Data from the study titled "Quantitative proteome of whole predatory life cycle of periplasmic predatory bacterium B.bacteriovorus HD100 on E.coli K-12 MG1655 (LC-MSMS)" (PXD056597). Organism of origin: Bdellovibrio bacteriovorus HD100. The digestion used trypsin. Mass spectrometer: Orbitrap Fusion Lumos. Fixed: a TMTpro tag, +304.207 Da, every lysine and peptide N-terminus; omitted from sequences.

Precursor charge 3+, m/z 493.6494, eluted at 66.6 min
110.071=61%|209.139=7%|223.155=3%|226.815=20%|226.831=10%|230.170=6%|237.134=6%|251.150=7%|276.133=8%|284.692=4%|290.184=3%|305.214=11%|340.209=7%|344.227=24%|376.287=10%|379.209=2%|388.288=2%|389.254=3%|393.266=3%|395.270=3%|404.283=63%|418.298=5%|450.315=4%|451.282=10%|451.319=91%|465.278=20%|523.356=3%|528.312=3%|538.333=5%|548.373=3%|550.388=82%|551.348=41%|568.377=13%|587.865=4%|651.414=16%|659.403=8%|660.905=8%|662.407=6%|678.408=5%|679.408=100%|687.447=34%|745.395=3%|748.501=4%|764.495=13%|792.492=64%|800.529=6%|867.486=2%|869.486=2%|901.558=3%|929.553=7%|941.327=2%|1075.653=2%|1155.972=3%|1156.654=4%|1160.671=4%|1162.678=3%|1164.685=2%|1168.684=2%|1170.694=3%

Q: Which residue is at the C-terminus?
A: The residue is lysine (K).

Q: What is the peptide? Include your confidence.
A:
- VFQLHVK (99%)

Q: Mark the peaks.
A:
y1 451.32
y2 550.39
y3 687.45
y3++ 344.23
y4 800.53
y6 1075.65
y6++ 538.33
b1 404.28
b2 551.35
b3 679.41
b4 792.49
b5 929.55
b5++ 465.28
a1 376.29
a2 523.36
a3 651.41
a4 764.50
a5 901.56
HV-CO internal 209.14
LH-CO internal 223.16
HV internal 237.13
LH internal 251.15
FQ internal 276.13
QLH internal 379.21
imm H 110.07
tag ion 305.21

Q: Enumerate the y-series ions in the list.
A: y1, y2, y3, y4 and y6.

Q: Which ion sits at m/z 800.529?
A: m/z 800.529 is y4: the last 4 residues (LHVK), charge 1+.